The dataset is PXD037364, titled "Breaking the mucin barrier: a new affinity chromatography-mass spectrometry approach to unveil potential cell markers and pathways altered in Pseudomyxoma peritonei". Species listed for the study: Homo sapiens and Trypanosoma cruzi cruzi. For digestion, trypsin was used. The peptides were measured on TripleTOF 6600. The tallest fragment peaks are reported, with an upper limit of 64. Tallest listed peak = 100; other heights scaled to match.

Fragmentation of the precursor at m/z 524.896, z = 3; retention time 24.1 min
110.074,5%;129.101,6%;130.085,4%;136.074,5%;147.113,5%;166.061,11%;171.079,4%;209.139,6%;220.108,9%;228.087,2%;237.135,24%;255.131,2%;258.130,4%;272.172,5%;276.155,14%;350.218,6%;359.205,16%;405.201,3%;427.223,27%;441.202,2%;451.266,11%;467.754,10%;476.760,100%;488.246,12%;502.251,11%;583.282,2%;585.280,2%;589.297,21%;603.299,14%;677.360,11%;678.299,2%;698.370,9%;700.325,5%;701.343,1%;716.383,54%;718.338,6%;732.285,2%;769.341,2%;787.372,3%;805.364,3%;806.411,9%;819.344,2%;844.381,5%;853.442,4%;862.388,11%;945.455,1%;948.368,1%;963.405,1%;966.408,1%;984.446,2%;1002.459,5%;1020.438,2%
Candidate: GGSTSYGTGSETESPR
Posterior probability: 0.90
Other possibilities: none
Chemical formula: C62H97N19O29
Theoretical neutral mass: 1571.6700 Da
Explained intensity: 20%
Cleavages seen: 7 of 15
From protein: Fibrinogen alpha chain (FGA, P02671)
Protein positions: 272-287
Ion assignments: 272.172 -> y2 +PR, 359.205 -> y3 +S, 488.246 -> y4 +E, 589.297 -> y5 +T, 718.338 -> y6 +E, 805.364 -> y7 +S, 862.388 -> y8 +G, 700.325 -> y6-H2O, 787.372 -> y7-H2O, 844.381 -> y8-H2O, 1002.459 -> y10-H2O, 136.074 -> imm(Y)